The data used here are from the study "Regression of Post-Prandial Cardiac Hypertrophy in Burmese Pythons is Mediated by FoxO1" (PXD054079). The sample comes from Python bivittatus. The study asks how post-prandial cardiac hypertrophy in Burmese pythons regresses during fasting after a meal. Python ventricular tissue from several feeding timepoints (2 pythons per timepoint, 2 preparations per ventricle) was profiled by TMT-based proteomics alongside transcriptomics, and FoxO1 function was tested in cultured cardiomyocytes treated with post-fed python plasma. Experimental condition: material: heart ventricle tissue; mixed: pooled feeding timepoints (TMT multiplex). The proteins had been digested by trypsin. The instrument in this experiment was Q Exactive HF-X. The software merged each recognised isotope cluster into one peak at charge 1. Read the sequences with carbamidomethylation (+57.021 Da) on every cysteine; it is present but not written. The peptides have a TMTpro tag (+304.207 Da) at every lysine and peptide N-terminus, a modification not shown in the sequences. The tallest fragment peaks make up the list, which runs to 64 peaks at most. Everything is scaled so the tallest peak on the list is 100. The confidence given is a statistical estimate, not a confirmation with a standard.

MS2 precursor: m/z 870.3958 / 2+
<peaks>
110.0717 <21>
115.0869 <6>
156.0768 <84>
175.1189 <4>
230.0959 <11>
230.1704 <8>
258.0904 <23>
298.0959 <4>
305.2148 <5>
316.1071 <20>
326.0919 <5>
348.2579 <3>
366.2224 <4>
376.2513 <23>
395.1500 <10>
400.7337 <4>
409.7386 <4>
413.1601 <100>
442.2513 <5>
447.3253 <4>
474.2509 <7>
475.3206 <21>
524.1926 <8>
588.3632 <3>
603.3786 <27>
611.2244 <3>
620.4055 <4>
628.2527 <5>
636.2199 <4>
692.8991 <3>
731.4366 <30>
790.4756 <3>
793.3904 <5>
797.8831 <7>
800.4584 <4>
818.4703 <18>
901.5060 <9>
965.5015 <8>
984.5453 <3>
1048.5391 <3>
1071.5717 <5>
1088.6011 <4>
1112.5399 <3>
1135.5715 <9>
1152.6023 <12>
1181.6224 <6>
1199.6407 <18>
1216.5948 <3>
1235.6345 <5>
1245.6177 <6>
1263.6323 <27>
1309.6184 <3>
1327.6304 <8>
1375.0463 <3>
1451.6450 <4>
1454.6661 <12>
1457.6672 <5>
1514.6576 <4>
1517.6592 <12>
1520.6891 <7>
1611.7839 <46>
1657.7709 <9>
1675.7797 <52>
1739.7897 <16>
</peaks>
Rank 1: AVQQSM[Oxidation]M[Oxidation]SQPCH (confident, 99%)
Modified residues: oxidation on M6 and oxidation on M7
Molecular formula: C63[13C]7H115N19[15N]2O24S3
Explained intensity: 64%
Cleavages seen: 10 of 11
Taxon: Python bivittatus
Order not shown by the fragments: S8-Q9
Peak identities: 110.0717 is H immonium | 156.0768 is y1+ | 230.0959 is int. PC-CO | 258.0904 is int. PC | 298.0959 is y2-H2O+ | 305.2148 is whole tag | 316.1071 is y2+ | 348.2579 is a1+ | 376.2513 is b1+ | 395.1500 is y3-H2O+ | 413.1601 is y3+ | 447.3253 is a2+ | 475.3206 is b2+ | 524.1926 is y4-NH3+ | 603.3786 is b3+ | 611.2244 is y5-NH3+ | 628.2527 is y5+ | 731.4366 is b4+ | 790.4756 is a5+ | 800.4584 is b5-H2O+ | 818.4703 is b5+ | 901.5060 is b6-CH4SO+ | 965.5015 is b6+ | 1048.5391 is b7-CH4SO+ | 1112.5399 is b7+ | 1135.5715 is b8-CH4SO+ | 1263.6323 is b9-CH4SO+ | 1309.6184 is b9-H2O+ | 1327.6304 is b9+ | 1739.7897 is precursor+